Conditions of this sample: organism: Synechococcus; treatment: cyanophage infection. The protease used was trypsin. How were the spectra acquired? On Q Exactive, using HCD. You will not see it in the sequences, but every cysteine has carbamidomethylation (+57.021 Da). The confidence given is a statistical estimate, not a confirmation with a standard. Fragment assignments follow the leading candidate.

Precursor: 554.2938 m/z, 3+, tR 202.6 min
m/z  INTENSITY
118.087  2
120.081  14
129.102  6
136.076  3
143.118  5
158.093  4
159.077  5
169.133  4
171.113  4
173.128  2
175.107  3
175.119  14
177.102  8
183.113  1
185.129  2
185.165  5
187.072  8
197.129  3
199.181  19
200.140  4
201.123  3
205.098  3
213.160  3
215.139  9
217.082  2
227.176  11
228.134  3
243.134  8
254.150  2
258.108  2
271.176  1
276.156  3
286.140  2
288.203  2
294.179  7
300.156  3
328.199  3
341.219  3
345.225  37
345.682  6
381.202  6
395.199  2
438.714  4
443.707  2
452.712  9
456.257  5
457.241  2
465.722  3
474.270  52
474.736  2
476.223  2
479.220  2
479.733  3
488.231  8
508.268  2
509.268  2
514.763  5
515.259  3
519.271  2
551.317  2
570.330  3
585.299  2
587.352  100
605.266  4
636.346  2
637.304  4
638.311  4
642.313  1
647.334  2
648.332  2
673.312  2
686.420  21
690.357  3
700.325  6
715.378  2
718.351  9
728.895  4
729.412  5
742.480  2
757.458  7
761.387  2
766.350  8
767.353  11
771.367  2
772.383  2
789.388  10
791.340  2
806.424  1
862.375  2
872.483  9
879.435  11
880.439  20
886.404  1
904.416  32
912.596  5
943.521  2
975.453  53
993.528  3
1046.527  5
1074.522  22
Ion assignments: imm(F) at 120.08, internal AV-CO at 143.12, y1-NH3 at 158.09, internal AD-CO at 159.08, internal AV at 171.11, y1 at 175.12, a2 at 177.10, internal LA at 185.13, internal VL-CO at 185.17, internal AD at 187.07, b2 at 205.10, internal VL at 213.16, internal EL-CO at 215.14, internal EL at 243.13, internal ADA at 258.11, y2-NH3 at 271.18, internal DAV at 286.14, y2 at 288.20, y5 2+ at 294.18, internal LAD at 300.16, y3-NH3 at 328.20, y3 at 345.23, b7 2+ at 395.20, b8-H2O 2+ at 443.71, b8 2+ at 452.71, y4-H2O at 456.26, y4-NH3 at 457.24, y4 at 474.27, b4 at 476.22, b9-H2O 2+ at 479.22, b9 2+ at 488.23, y5-NH3 at 570.33, b11-H2O 2+ at 585.30, y5 at 587.35, b5 at 605.27, y6 at 686.42, a6 at 690.36, b6 at 718.35, y13 2+ at 728.90, y7 at 757.46, b7 at 789.39, y8 at 872.48, b8-H2O at 886.40, b8 at 904.42, y9 at 943.52, b9 at 975.45, a10 at 1046.53, b10 at 1074.52
Peptide matches:
1) GFDRELADAVLEGLR, probability 0.99
Molecular formula: C72H117N21O24 | Calculated mass: 1659.8580 Da | Error: +0.9 ppm | Intensity explained: 71% | Cleavages seen: 12 of 14 | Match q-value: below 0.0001 | Precursor neutral mass: 1659.860 Da | Residues the ladder does not order: G1-F2, D3-R4